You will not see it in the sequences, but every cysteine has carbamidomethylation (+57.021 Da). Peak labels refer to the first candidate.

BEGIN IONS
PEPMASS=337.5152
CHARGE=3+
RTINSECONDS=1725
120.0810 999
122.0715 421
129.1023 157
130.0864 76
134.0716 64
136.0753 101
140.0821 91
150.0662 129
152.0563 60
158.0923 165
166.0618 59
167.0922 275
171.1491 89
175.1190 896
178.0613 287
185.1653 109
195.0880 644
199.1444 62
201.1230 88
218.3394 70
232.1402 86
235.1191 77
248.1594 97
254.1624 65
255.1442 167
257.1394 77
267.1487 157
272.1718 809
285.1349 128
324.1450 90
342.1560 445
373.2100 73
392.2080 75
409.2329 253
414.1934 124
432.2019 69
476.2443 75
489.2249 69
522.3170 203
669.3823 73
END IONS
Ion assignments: y1 = 175.1190, y2 = 272.1718, y3 = 409.2329, y4 = 522.3170, y5 = 669.3823, b2 = 195.0880, b3 = 342.1560, b4 = 489.2249, y1-NH3 = 158.0923, y2-H2O = 254.1624, y2-NH3 = 255.1442, y3-NH3 = 392.2080, b3-H2O = 324.1450, a2 = 167.0922, internal-HP = 235.1191, internal-HF-CO = 257.1394, internal-HF = 285.1349, internal-HFF = 432.2019, imm(F) = 120.0810
Call: GHFFIHPR 99%
PTMs: none | Chemical formula: C49H67N15O9 | Calculated monoisotopic mass: 1009.5246 Da | Precursor error: -0.8 ppm | Matched intensity: 69% | Stretches of unproven order: G1-H2

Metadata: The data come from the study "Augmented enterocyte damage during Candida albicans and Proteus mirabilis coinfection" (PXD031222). Species in the dataset: Candida albicans and Proteus mirabilis HI4320. The study asks why coinfection of enterocytes with Candida albicans and Proteus mirabilis causes more host cell damage than either microbe alone. For proteomics, P. mirabilis was grown in plain cell culture medium (KBM) or in Candida-conditioned KBM (CCM) for 5 h. Bacterial pellets (proteome) and supernatants (secretome) were analysed to compare hemolysin HpmA abundance. Sample conditions: strain: HI4320; medium: KBM cell culture medium; treatment: none (unconditioned medium); time: 5 h. Protease for the digest: trypsin. Data were collected on Q Exactive HF.